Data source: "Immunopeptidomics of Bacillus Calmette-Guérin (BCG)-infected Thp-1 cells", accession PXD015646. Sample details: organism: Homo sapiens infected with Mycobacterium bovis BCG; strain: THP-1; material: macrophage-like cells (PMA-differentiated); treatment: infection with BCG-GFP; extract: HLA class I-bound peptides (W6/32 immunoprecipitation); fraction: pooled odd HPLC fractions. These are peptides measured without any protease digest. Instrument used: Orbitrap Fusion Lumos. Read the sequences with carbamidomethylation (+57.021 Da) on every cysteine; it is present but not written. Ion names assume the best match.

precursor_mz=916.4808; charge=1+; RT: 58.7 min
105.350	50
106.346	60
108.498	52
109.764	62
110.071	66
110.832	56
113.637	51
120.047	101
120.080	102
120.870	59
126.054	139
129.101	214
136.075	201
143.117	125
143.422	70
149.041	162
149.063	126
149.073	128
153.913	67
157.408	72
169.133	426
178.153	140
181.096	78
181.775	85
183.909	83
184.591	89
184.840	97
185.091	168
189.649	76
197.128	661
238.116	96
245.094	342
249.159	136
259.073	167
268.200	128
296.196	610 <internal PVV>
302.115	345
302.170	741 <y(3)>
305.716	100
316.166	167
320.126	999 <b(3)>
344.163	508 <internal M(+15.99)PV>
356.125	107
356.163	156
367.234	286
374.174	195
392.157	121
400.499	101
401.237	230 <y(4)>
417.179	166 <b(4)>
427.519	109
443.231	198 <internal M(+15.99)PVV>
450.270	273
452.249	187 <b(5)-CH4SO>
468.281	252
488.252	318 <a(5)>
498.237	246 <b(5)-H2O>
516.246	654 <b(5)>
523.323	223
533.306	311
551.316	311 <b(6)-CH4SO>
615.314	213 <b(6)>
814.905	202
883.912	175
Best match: ATM(+15.99)PVVPSV
ID confidence: 0.98
PTMs: oxidation on M3
Chemical formula: C40H69N9O13S
Calculated mass: 915.4736 Da
Share of listed intensity explained: 41%
Cleavages seen: 4 of 8
Source protein: Endophilin-B2 (SH3GLB2, Q9NR46)
Location: 306-314
Observed mass: 915.474 Da